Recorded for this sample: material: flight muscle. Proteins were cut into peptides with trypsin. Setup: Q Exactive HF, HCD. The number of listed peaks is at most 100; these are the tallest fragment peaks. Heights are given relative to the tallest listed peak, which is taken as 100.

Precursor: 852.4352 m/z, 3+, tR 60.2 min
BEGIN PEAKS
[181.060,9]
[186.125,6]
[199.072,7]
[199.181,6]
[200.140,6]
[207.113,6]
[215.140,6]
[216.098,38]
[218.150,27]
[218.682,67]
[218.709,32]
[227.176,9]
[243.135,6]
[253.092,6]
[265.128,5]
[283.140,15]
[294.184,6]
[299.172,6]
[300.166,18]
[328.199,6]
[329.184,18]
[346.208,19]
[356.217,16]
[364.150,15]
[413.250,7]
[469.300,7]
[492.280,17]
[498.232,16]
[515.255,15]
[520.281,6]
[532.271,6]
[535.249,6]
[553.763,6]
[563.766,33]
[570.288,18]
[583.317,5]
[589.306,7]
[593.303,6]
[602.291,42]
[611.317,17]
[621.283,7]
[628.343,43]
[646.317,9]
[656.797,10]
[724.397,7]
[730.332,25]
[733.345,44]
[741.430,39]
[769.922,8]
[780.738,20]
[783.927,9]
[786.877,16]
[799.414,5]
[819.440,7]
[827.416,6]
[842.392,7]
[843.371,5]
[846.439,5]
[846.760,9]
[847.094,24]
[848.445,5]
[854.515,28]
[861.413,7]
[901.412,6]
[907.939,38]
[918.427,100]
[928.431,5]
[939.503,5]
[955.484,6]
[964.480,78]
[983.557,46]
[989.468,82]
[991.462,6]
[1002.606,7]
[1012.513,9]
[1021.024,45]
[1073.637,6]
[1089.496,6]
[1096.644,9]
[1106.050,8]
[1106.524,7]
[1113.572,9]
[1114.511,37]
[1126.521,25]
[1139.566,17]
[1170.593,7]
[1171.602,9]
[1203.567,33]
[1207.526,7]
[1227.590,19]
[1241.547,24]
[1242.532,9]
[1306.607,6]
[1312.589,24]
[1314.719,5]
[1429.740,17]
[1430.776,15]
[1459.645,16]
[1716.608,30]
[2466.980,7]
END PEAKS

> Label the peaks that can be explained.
[(218.150, "y2"), (346.208, "y3"), (532.271, "y5"), (646.317, "y7"), (733.345, "y8"), (861.413, "y9"), (918.427, "y10"), (989.468, "y11"), (1126.521, "y12"), (563.766, "y12^2"), (1241.547, "y13"), (621.283, "y13^2"), (1312.589, "y14"), (656.797, "y14^2"), (1459.645, "y15"), (730.332, "y15^2"), (786.877, "y16^2"), (907.939, "y18^2"), (964.480, "y19^2"), (1021.024, "y20^2"), (1113.572, "y21^2"), (1170.593, "y22^2"), (780.738, "y22^3"), (216.098, "b2"), (515.255, "b4"), (628.343, "b5"), (741.430, "b6"), (854.515, "b7"), (983.557, "b8"), (492.280, "b8^2"), (1096.644, "b9"), (1314.719, "b11"), (783.927, "b13^2"), (819.440, "b14^2"), (955.484, "b17^2"), (1012.513, "b19^2"), (200.140, "y2-18"), (328.199, "y3-18"), (329.184, "y3-17"), (901.412, "y10-17"), (842.392, "y17-18^2"), (199.072, "b2-17"), (498.232, "b4-17"), (611.317, "b5-17"), (724.397, "b6-17"), (846.439, "prec-18^3"), (846.760, "prec-17^3"), (199.181, "internal LL-28"), (215.140, "internal IE-28"), (227.176, "internal LL"), (243.135, "internal IE"), (253.092, "internal DH"), (300.166, "internal NK[+57.0215]"), (356.217, "internal LIE"), (413.250, "internal NK[+57.0215]L"), (469.300, "internal LLIE"), (847.094, "prec-17^3 iso1")]

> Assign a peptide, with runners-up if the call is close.
SQNK[+57.0215]LLIEIFADHAGQSGGGEQAK
How sure: probable